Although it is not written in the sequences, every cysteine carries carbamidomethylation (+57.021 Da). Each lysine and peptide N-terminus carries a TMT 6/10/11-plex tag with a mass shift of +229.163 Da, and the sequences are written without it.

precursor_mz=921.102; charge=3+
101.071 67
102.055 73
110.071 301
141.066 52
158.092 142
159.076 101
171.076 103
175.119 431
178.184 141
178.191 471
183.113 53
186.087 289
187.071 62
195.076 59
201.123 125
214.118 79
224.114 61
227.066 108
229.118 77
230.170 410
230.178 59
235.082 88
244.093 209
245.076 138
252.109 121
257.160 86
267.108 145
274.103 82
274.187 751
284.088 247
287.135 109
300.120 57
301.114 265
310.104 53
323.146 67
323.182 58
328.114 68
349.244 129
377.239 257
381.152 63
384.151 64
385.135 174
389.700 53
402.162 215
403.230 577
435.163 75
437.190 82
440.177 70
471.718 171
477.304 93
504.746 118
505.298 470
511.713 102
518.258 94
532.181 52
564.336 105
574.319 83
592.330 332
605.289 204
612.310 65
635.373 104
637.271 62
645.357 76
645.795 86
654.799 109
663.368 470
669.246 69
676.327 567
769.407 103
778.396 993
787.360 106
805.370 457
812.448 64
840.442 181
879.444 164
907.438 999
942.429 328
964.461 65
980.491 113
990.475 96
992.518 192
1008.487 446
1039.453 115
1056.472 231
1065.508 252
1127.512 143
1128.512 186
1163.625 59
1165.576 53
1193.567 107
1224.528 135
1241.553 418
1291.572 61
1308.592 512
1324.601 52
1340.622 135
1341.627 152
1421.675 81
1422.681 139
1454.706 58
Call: FQSADETGQDLVNANHEASDEVR
Confidence: almost certain, 99%
Modified residues: only the fixed ones; Elemental formula: C111[13C]4H178N33[15N]O45; Calculated monoisotopic mass: 2760.2790 Da; Intensity explained: 82%; Protein's organism: Homo sapiens; Order not shown by the fragments: none
Fragment matches:
imm. Q: 101.071
imm. E: 102.055
imm. H: 110.071
internal SA-H2O: 141.066
y1-NH3: 158.092
internal SA: 159.076
y1: 175.119
internal GQ: 186.087
internal AD: 187.071
internal DL-CO: 201.123
internal VN: 214.118
internal NH-CO: 224.114
internal DE-H2O: 227.066
internal DL: 229.118
intact tag: 230.170
internal QD: 244.093
internal DE: 245.076
internal NH: 252.109
y2-NH3: 257.160
internal HE: 267.108
internal SAD: 274.103
y2: 274.187
internal QSA: 287.135
internal GQD: 301.114
internal ANH: 323.146
a1: 349.244
b1: 377.239
internal NHE: 381.152
internal QSAD: 402.162
y3: 403.230
internal NANH: 437.190
y8++: 471.718
a2: 477.304
b2: 505.298
y4: 518.258
a3: 564.336
b3-H2O: 574.319
b3: 592.330
y5: 605.289
a4: 635.373
b4-H2O: 645.357
b4: 663.368
y6: 676.327
b5: 778.396
y7-H2O: 787.360
y7: 805.370
a6: 879.444
b6: 907.438
y8: 942.429
a7: 980.491
b7-H2O: 990.475
b7: 1008.487
y9-NH3: 1039.453
y9: 1056.472
b8: 1065.508
y10: 1127.512
y10 isotope: 1128.512
a9: 1165.576
b9: 1193.567
y11-NH3: 1224.528
y11: 1241.553
b10-NH3: 1291.572
b10: 1308.592
y12: 1340.622
y12 isotope: 1341.627
b11: 1421.675
b11 isotope: 1422.681

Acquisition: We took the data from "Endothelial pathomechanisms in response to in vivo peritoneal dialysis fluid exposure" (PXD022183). The sample analysed here came from Homo sapiens. The peptides come from proteins digested with trypsin. How were the spectra acquired? On Q Exactive, using HCD.